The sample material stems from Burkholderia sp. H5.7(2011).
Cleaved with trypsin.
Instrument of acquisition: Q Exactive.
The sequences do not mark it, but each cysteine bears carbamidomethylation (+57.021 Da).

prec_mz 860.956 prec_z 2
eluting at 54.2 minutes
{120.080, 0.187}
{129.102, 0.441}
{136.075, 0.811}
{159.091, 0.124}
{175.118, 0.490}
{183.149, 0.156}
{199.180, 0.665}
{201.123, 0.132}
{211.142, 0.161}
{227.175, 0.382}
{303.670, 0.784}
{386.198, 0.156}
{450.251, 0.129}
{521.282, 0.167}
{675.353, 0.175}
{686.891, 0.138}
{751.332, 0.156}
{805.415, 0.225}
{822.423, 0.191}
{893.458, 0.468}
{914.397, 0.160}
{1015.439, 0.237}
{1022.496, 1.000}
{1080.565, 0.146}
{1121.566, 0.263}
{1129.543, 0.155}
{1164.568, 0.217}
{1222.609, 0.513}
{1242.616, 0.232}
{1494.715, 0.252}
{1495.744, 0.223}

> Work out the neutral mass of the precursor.
1719.897 Da, the result of (m/z minus 1.00728) times 2.

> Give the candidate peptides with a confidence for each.
* ILSGQTVEAFWNSLR	0.99

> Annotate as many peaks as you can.
120.08: Imm-F; 159.09: Imm-W; 175.12: y1; 199.18: a2; 201.12: int. LS; 227.18: b2; 386.20: int. LSGQ; 675.35: y5; 822.42: y6; 893.46: y7; 1022.50: y8; 1121.57: y9; 1222.61: y10; 1494.72: y13

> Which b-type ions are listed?
b2.

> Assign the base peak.
The peak at m/z 1022.496 comes from y8, that is, the last 8 residues (EAFWNSLR), charge 1+.

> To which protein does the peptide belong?
Methionine synthase (metH_1, A0AAE8T4F7, Burkholderia cepacia), residues 251 to 265 (not unique: other genes encoding it, 20).